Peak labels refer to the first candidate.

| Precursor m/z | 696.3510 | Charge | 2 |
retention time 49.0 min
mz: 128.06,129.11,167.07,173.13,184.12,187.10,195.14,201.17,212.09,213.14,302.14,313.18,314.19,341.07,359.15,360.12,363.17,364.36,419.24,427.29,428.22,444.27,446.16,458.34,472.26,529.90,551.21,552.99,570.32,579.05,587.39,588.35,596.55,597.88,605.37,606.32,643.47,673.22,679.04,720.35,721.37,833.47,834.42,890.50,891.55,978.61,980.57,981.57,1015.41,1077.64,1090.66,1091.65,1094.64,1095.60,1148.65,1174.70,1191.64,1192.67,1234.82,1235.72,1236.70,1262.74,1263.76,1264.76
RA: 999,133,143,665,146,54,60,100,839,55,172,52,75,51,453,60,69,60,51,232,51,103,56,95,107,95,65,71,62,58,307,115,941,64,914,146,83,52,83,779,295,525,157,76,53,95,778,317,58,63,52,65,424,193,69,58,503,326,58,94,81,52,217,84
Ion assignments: {"y3+": 302.14, "y4+": 458.34, "y5+": 605.37, "y6+": 720.35, "y7+": 833.47, "y8+": 980.57, "y9+": 1094.64, "y10+": 1191.64, "y10++": 596.55, "b2+": 201.17, "b9+": 1090.66, "y2-H2O+": 187.10, "y9-NH3+": 1077.64, "y10-NH3+": 1174.70, "b2-NH3+": 184.12, "a2+": 173.13, "y5-H2O+ or y10-H2O++": 587.39, "y5+ isotope": 606.32, "y6+ isotope": 721.37, "y7+ isotope": 834.42, "y8+ isotope": 981.57, "y9+ isotope": 1095.60, "y10+ isotope": 1192.67}
Proposed sequence: SIPNFIDFRPAD
Probability: 99%
Mods: none; Chemical formula: C64H94N16O19; Calculated mass: 1390.6881 Da; Precursor error: -0.5 ppm; Backbone bonds with an ion: 8 of 11; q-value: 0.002; From protein: Transketolase (Ccel_3415, B8I1R8); Location: 483-494; Protein's organism: Ruminiclostridium cellulolyticum; Measured neutral mass: 1390.687 Da; Specificity: one end was not made by the enzyme; Order not fixed by the main ion series: S1-I2, P10-D12

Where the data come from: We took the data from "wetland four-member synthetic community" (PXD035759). A four-species synthetic wetland community (cellulolytic fermenter, sulfate reducer, hydrogenotrophic and acetoclastic methanogens) was grown on cellulose for 7 days, with or without daily sulfate addition, to study cross-feeding and the response to sulfate intrusion. Sample details: organism: Ruminiclostridium cellulolyticum + Desulfovibrio vulgaris + Methanospirillum hungatei + Methanosaeta concilii; strain: H10 + Hildenborough + JF-1 + GP6; material: cells (quad-culture cell pellet); medium: modified VM medium with 10 g/L cellulose. The proteins underwent trypsin digestion. Instrument and fragmentation method: LTQ Orbitrap Elite, HCD. Fragment masses are of low resolution, good to about 0.5 m/z.